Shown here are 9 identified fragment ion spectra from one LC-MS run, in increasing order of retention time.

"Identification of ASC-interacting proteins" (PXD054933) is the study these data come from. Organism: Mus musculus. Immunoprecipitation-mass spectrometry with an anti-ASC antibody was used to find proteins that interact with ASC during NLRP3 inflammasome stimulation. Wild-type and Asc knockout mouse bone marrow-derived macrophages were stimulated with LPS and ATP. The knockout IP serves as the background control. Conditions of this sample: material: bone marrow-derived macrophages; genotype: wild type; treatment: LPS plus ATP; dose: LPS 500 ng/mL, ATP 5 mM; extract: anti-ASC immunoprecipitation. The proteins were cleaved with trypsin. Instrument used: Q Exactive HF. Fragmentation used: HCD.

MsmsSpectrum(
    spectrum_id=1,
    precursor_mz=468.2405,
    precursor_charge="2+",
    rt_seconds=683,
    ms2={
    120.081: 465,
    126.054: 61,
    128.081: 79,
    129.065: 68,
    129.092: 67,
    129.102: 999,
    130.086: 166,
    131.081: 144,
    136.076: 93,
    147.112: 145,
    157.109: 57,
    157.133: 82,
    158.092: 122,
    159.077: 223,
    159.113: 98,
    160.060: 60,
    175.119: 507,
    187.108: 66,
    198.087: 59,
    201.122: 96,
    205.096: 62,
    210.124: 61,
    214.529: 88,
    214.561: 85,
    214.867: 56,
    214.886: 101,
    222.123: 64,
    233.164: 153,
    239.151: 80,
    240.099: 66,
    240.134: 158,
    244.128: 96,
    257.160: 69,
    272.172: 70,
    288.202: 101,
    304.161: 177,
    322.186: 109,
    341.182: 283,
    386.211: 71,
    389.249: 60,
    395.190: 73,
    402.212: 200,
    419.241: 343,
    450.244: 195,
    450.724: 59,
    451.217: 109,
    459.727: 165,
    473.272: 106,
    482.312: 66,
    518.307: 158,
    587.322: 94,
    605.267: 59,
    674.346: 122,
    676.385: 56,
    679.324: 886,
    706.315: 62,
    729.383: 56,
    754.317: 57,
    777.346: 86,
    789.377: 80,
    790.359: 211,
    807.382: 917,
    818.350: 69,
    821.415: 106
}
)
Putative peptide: KQC[+58.0055]VPFR
Confidence: fairly confident, 90%
Alternative assignments: none
Fragment assignments: y1 (175.119); y2 (322.186); y3 (419.241); y4 (518.307); y5 (679.324); y6 (807.382); b2 (257.160); y1-H2O (157.109); y1-NH3 (158.092); y3-NH3 (402.212); y6-NH3 (790.359); b2-H2O (239.151); b2-NH3 (240.134); p-NH3 2+ (459.727); immonium F (120.081)

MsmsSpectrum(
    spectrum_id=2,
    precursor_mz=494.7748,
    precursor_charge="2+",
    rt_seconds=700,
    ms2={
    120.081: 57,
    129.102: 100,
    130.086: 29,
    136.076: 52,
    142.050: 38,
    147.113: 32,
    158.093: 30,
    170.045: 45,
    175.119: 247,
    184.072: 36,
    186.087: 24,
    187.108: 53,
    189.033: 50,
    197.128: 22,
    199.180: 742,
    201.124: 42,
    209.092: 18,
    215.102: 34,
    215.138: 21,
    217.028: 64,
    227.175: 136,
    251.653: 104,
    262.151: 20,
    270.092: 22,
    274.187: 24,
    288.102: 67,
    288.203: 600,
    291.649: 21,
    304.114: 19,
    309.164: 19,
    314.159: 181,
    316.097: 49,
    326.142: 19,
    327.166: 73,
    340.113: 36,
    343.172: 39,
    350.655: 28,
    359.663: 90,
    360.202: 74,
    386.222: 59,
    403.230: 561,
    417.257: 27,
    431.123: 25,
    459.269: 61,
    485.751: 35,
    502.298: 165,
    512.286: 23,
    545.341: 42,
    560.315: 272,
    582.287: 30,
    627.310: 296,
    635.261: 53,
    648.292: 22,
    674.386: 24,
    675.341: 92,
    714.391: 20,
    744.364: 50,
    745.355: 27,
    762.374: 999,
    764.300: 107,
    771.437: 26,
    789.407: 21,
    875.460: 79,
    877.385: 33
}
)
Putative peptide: LISDTVGQR
Confidence: confident, 99%
Alternative assignments: none
Fragment assignments: y1 (175.119); y3 (360.202); y4 (459.269); y5 (560.315); y6 (675.341); y7 (762.374); y8 (875.460); b2 (227.175); y1-NH3 (158.093); y3-NH3 (343.172); y7-H2O (744.364); a2 (199.180); internal GQ (186.087); internal IS (201.124); internal SDT (304.114)

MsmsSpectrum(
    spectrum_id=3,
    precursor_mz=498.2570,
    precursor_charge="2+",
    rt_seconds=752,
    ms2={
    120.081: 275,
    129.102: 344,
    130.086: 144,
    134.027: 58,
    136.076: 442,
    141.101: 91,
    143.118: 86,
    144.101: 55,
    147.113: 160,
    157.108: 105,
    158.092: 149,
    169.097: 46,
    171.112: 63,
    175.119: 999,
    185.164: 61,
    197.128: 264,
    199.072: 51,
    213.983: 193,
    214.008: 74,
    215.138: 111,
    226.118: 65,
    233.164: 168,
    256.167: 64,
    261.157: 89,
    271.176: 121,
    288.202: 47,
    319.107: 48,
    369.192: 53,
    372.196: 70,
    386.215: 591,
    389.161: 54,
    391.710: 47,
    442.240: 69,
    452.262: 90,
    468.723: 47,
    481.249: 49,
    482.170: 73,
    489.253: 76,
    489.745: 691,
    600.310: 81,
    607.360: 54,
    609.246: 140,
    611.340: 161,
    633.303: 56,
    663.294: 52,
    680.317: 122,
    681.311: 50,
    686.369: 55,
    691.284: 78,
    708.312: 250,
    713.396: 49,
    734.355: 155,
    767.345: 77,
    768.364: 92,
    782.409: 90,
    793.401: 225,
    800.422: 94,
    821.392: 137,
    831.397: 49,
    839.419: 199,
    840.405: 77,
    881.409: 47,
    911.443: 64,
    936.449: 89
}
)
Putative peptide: RAC[+58.0055]YGVLR
Confidence: fairly confident, 90%
Alternative assignments: none
Fragment assignments: y1 (175.119); y2 (288.202); y5 (607.360); y6 (768.364); y7 (839.419); b3 (389.161); b5 (609.246); b6 (708.312); b7 (821.392); y1-H2O (157.108); y1-NH3 (158.092); y2-NH3 (271.176); b6-NH3 (691.284); a6 (680.317); a7 (793.401); p-H2O 2+ (489.253); p-NH3 2+ (489.745); immonium Y (136.076)

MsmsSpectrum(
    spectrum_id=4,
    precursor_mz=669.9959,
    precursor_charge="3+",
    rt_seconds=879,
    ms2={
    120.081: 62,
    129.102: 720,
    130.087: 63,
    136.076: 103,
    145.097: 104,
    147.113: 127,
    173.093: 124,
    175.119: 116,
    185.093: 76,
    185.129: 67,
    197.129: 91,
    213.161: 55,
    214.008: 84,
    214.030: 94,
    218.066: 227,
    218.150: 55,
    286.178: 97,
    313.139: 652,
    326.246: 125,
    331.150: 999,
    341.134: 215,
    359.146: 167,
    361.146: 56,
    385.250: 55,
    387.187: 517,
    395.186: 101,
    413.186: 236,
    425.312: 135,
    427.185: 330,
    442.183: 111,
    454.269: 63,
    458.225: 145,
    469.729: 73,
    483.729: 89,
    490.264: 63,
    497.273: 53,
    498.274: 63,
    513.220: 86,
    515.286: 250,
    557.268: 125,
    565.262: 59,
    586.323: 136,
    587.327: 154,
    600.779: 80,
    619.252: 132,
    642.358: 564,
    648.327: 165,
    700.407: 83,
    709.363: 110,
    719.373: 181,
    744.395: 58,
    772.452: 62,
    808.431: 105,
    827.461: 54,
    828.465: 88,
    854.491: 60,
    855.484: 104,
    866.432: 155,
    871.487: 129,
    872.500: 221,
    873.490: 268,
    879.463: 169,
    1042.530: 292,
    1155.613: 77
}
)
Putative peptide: REDM(ox)APHIYAVAQTAYR
Confidence: fairly confident, 90%
Alternative assignments: none
Fragment assignments: y1 (175.119); y6 (709.363); y7 (808.431); y8 (879.463); y9 (1042.530); y10 (1155.613); b5 (619.252); b7 2+ (427.185); b8 2+ (483.729); b9 2+ (565.262); b10 2+ (600.779); immonium Y (136.076)

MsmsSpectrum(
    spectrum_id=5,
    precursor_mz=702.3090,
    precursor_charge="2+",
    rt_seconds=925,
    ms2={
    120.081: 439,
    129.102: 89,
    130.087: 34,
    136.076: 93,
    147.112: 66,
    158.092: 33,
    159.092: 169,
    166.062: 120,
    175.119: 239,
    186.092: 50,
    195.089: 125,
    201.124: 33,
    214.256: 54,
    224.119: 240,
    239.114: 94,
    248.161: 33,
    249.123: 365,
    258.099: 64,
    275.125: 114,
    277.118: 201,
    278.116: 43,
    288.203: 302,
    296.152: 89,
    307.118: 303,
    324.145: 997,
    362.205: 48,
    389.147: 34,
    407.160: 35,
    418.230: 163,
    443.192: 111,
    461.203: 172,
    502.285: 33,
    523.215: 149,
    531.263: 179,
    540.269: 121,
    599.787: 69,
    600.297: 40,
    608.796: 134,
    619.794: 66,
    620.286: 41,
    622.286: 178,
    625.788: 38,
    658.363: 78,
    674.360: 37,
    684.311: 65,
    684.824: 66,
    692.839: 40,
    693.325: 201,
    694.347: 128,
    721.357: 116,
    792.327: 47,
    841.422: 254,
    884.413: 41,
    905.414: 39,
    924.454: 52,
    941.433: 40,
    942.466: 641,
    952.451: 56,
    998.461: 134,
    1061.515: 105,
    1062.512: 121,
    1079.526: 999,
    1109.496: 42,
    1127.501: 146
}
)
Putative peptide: FEEGGYVVC[+58.0055]NTK
Confidence: fairly confident, 90%
Alternative assignments: none
Fragment assignments: y1 (147.112); y2 (248.161); y3 (362.205); y4 (523.215); y5 (622.286); y6 (721.357); y7 (884.413); y8 (941.433); y9 (998.461); y10 (1127.501); b2 (277.118); y1-H2O (129.102); y1-NH3 (130.087); y10-H2O (1109.496); a2 (249.123); immonium F (120.081); immonium Y (136.076)

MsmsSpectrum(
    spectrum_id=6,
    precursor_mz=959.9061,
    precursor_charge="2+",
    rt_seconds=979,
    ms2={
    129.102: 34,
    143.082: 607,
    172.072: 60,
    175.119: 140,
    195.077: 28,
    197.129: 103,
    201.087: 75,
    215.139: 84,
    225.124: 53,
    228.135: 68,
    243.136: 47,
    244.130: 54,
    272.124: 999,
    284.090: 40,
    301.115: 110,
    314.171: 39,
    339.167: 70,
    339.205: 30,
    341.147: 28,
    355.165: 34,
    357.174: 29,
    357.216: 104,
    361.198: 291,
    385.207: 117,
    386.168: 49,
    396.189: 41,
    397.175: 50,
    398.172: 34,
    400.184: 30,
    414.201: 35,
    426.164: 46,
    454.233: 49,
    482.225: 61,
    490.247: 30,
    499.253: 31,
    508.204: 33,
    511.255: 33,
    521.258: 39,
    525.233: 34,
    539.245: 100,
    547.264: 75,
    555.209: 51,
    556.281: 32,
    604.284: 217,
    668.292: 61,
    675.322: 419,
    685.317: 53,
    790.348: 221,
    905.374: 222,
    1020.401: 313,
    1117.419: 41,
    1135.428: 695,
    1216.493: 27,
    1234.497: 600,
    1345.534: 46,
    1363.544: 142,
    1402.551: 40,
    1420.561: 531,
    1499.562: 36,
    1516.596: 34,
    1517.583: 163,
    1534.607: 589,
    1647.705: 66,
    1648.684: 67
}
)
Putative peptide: AAEINGEVDDDDAGGEWR
Confidence: confident, 99%
Alternative assignments: none
Fragment assignments: y1 (175.119); y2 (361.198); y4 (547.264); y5 (604.284); y6 (675.322); y7 (790.348); y8 (905.374); y9 (1020.401); y10 (1135.428); y11 (1234.497); y12 (1363.544); y13 (1420.561); y14 (1534.607); b2 (143.082); b3 (272.124); b4 (385.207); b5 (499.253); b7 (685.317); y10-H2O (1117.419); y11-H2O (1216.493); y12-H2O (1345.534); y13-H2O (1402.551); y14-H2O (1516.596); y14-NH3 (1517.583); b5-NH3 (482.225); b6-NH3 (539.245); b7-NH3 (668.292); a3 (244.130); a4 (357.216); internal NG (172.072); internal AE (201.087); internal EI-CO (215.139); internal EI-H2O (225.124); internal IN (228.135); internal EI (243.136); internal NGE (301.115); internal AEI (314.171); internal EIN-H2O (339.167); internal EIN (357.174); internal NGEV (400.184); internal EING (414.201)

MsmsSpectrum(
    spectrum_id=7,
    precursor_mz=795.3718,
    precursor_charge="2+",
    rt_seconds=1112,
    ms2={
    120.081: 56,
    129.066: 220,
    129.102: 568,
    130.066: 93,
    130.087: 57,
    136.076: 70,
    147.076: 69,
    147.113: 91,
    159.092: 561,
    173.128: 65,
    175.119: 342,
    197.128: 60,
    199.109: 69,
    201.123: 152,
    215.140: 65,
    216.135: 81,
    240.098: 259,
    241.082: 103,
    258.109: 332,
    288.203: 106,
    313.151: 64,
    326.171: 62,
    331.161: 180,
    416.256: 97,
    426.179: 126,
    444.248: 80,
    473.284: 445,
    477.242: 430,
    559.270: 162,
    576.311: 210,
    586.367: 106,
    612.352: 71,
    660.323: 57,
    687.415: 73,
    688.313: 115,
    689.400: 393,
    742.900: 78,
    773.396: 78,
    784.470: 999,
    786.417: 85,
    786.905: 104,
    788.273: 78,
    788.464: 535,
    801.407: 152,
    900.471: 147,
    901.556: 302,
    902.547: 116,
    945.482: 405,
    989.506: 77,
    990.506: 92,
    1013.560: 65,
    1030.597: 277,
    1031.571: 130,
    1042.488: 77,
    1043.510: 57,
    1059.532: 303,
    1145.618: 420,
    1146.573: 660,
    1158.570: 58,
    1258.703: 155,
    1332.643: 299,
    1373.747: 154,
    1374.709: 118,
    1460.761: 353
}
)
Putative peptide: EQWSNC[+58.0055]PTIGQIR
Confidence: fairly confident, 90%
Alternative assignments: none
Fragment assignments: y1 (175.119); y2 (288.203); y3 (416.256); y4 (473.284); y5 (586.367); y6 (687.415); y7 (784.470); y8 (945.482); y9 (1059.532); y11 (1332.643); b2 (258.109); y9-NH3 (1042.488); b2-H2O (240.098); b2-NH3 (241.082); b3-H2O (426.179); b6-H2O (788.273); internal TI-H2O (197.128); internal PT (199.109); internal TI (215.140); immonium W (159.092)

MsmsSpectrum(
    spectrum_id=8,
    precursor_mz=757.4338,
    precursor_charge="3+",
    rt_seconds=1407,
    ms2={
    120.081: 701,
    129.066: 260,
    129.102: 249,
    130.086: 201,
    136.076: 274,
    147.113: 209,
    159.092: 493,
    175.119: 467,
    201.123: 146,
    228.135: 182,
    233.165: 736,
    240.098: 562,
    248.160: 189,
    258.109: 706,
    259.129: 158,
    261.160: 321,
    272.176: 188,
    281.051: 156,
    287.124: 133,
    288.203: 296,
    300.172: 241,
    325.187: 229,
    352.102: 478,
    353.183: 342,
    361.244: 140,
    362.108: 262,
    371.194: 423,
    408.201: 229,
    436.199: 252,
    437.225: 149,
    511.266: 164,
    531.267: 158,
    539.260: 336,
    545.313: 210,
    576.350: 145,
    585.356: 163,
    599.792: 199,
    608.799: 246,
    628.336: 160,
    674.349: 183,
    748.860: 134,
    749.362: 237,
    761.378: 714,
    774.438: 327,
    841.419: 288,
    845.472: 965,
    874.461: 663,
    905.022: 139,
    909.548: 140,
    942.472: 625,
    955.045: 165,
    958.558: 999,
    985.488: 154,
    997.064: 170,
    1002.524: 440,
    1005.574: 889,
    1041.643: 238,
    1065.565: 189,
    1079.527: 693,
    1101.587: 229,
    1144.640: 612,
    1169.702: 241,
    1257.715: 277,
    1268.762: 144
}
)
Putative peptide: LFTTVRPLIQVQLSEEQIR
Confidence: confident, 99%
Alternative assignments: none
Fragment assignments: y1 (175.119); y2 (288.203); y5 (674.349); y6 (761.378); y7 (874.461); y8 (1002.524); y9 (1101.587); y16 2+ (955.045); y17 2+ (1005.574); b2 (261.160); b9 (1041.643); b10 (1169.702); b10 2+ (585.356); b11 (1268.762); y8-NH3 (985.488); y17-NH3 2+ (997.064); b10-H2O 2+ (576.350); a2 (233.165); immonium F (120.081)
Likely interfering peptide: EQLWLANEGLITK (2+, m/z 757.91): y1 (147.113); y2 (248.160); b2 (258.109); y3 (361.244); b3 (371.194); y7 (774.438); y8 (845.472); y9 (958.558); y10 (1144.640); y11 (1257.715)

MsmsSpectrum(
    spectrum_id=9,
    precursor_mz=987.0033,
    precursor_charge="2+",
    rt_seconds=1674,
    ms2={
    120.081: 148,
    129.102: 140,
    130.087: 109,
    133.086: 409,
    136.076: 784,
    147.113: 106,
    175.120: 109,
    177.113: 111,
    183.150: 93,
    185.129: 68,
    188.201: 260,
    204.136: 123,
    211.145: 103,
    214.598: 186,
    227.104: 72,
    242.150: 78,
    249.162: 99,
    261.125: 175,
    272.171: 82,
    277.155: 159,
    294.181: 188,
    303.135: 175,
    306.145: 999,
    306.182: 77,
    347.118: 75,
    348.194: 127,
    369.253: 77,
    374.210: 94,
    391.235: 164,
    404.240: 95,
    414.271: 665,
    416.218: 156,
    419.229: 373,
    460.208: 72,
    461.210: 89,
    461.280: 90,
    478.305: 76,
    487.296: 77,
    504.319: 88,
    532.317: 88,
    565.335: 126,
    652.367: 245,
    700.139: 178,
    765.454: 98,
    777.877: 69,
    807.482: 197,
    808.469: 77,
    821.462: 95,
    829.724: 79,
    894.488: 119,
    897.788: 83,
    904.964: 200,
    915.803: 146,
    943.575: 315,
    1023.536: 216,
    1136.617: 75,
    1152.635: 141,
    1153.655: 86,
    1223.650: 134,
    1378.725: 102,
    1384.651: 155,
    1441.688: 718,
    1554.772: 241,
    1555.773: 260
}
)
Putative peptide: AAYLLGC[+58.0055]SLEELSSAIFK
Confidence: fairly confident, 90%
Alternative assignments: none
Fragment assignments: y1 (147.113); y2 (294.181); y4 (478.305); y5 (565.335); y6 (652.367); y7 (765.454); y8 (894.488); y9 (1023.536); y10 (1136.617); y11 (1223.650); y13 (1441.688); y14 (1554.772); b3 (306.145); b4 (419.229); b5 (532.317); y1-H2O (129.102); y1-NH3 (130.087); y2-NH3 (277.155); y4-NH3 (461.280); a4 (391.235); a5 (504.319); internal AI (185.129); internal AYL (348.194); immonium F (120.081); immonium Y (136.076); y14 iso1 (1555.773)